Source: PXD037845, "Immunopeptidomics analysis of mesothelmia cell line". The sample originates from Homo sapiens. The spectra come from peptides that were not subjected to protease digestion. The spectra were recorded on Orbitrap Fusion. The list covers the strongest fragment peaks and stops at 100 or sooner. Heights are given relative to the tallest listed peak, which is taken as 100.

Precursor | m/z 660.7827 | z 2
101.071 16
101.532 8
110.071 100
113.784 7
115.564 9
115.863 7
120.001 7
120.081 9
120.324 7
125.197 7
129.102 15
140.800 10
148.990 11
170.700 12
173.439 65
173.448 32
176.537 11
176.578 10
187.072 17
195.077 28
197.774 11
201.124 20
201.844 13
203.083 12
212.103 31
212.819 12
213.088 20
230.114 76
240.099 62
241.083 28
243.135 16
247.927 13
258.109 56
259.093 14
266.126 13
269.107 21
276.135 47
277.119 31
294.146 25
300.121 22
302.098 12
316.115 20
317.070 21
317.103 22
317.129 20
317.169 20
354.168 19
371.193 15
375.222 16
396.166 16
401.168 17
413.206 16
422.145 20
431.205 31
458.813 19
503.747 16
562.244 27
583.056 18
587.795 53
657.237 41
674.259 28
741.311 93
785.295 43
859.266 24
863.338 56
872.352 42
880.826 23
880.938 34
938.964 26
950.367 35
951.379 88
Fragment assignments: [(101.07, "a(1)"), (110.07, "imm H"), (120.08, "imm F"), (230.11, "a(2)"), (240.10, "b(2)-H2O"), (241.08, "b(2)-NH3"), (258.11, "b(2)"), (276.14, "y(2)-H2O"), (277.12, "y(2)-NH3"), (294.15, "y(2)"), (302.10, "int(GED)"), (354.17, "b(3)-NH3"), (371.19, "b(3)"), (431.21, "y(3)"), (562.24, "y(4)"), (741.31, "b(7)-H2O"), (863.34, "y(7)"), (872.35, "b(8)-H2O"), (950.37, "y(8)")]
Leading candidate: QELSGEDMHQF
Estimated confidence: confident, 99%
Lower-ranked matches: none in contention
Elemental formula: C55H81N15O21S | Calculated mass: 1319.5452 Da | Matched intensity: 42% | Bonds covered: 6 of 10 | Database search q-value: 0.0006 | Source protein: Translin-associated protein X (TSNAX, Q99598) | Organism: Homo sapiens | Order taken from the database: Q1-E2, G5-D7, Q10-F11